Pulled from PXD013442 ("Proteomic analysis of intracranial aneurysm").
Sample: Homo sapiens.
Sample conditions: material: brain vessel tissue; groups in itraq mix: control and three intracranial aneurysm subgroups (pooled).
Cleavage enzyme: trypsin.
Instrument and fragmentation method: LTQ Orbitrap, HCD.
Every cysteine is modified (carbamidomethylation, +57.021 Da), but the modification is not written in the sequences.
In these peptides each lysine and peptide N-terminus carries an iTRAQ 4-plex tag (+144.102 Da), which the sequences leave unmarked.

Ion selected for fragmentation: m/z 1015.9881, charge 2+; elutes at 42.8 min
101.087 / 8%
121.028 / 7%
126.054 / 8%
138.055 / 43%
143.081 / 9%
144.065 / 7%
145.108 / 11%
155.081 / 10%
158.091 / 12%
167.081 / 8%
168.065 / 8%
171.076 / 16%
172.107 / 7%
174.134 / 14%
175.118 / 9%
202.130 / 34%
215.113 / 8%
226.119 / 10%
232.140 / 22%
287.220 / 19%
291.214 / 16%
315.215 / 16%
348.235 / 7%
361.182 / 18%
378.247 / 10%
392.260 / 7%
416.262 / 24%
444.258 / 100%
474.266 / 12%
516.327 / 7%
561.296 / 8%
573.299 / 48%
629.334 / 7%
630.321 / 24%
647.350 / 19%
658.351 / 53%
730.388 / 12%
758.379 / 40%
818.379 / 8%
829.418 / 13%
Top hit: GLEEGQAQAGQCPSLEGR
Probability correct: 99%
Not ruled out: -
PTMs: only the fixed ones
Precursor mass error: +0.4 ppm
From protein: EMILIN-1 (EMILIN1, Q9Y6C2)
Taxon: Homo sapiens
Peak labels:
145.108 intact tag
158.091 y1-NH3
174.134 a1
175.118 y1
202.130 b1
215.113 y2-NH3
232.140 y2
287.220 a2
315.215 b2
361.182 y3
416.262 a3
444.258 b3
474.266 y4
561.296 y5
573.299 b4
630.321 b5
658.351 y6
730.388 a6
758.379 b6
818.379 y7
829.418 b7